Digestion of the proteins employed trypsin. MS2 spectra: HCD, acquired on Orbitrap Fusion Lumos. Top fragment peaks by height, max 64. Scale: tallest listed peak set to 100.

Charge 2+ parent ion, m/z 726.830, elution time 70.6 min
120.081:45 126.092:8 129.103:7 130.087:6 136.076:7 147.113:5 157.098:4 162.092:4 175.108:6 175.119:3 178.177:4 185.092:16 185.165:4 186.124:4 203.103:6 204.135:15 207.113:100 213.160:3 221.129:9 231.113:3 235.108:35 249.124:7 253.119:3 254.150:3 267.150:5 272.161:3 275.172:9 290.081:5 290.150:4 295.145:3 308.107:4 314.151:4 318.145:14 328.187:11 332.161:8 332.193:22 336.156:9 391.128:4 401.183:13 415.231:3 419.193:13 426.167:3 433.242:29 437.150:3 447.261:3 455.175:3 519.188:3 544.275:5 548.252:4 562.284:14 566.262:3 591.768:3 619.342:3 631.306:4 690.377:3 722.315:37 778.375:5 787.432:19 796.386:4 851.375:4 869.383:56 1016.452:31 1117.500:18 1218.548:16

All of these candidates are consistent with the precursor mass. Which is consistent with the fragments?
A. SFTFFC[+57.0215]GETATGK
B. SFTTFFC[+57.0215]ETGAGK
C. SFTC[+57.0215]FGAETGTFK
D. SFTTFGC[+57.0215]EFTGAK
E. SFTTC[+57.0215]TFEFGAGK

SFTTFFC[+57.0215]ETGAGK, option B. Matches (b and y ions) = 6 for A, 13 for B, 5 for C, 8 for D and 9 for E.

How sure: 99%
Assigned peaks: 120.081 F immonium, 129.103 y1-H2O, 130.087 y1-NH3, 147.113 y1, 175.108 TT-CO internal, 185.092 TT-H2O internal, 186.124 y2-H2O, 203.103 TT internal, 204.135 y2, 207.113 a2, 221.129 FT-CO internal, 231.113 FT-H2O internal, 235.108 b2, 249.124 FT internal, 267.150 FF-CO internal, 275.172 y3, 290.081 C[+57.0215]E internal, 295.145 FF internal, 308.107 FC[+57.0215] internal, 318.145 b3-H2O, 332.193 y4, 336.156 b3, 391.128 C[+57.0215]ET internal, 415.231 y5-H2O, 419.193 b4-H2O, 433.242 y5, 437.150 FC[+57.0215]E internal, 455.175 FFC[+57.0215] internal, 544.275 y6-H2O, 562.284 y6, 566.262 b5-H2O, 722.315 y7, 851.375 y8-H2O, 869.383 y8, 1016.452 y9, 1117.500 y10, 1218.548 y11